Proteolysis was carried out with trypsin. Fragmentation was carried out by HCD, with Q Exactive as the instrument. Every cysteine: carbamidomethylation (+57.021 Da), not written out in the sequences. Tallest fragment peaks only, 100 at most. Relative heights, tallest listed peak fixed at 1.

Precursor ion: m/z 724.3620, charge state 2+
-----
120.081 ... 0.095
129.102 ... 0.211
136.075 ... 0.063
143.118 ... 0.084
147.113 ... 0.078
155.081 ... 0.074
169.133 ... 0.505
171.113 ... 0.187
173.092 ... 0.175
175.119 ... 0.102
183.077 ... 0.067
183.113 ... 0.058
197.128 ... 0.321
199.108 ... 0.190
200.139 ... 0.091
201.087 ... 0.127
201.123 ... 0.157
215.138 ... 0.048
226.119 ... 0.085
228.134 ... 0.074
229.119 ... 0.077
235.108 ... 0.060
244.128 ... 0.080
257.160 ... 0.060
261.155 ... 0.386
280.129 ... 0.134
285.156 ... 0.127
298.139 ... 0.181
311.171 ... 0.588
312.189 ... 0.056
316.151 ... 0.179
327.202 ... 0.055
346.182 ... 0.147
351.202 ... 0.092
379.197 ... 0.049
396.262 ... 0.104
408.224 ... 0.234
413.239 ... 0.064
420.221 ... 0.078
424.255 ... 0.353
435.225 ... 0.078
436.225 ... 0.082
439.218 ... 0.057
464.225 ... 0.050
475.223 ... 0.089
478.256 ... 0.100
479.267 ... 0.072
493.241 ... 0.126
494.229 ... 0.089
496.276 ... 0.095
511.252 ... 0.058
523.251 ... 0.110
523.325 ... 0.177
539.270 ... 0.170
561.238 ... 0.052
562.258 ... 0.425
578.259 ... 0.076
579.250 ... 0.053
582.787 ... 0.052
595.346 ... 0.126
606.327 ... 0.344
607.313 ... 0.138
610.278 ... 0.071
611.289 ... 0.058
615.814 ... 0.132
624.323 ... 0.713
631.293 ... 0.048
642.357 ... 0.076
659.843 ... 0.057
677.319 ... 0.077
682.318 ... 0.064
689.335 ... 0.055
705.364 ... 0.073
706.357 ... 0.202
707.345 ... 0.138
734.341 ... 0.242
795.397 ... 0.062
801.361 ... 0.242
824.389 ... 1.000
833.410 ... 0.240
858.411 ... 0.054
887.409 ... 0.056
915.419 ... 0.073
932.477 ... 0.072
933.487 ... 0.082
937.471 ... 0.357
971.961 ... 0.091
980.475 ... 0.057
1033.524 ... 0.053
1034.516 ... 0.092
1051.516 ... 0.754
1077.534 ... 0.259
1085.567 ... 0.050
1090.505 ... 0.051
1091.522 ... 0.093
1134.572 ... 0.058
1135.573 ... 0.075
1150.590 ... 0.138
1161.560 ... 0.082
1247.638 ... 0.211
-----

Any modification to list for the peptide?
No, none to report.

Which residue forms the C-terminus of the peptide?
R = arginine.

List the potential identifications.
* EAPVNLVYSEGNR - near certain

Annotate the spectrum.
136.075: imm Y
173.092: a2
175.119: y1
183.077: b2-H2O
201.087: b2
280.129: b3-H2O
298.139: b3
311.171: PVN internal
327.202: VNL internal
346.182: y3
379.197: b4-H2O
424.255: PVNL internal
475.223: y4
493.241: b5-H2O
494.229: b5-NH3
511.252: b5
523.325: PVNLV internal
562.258: y5
606.327: b6-H2O
607.313: b6-NH3
615.814: y11-NH3++
659.843: y12++
824.389: y7
937.471: y8
1051.516: y9
1150.590: y10
1247.638: y11

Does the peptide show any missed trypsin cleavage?
There are none.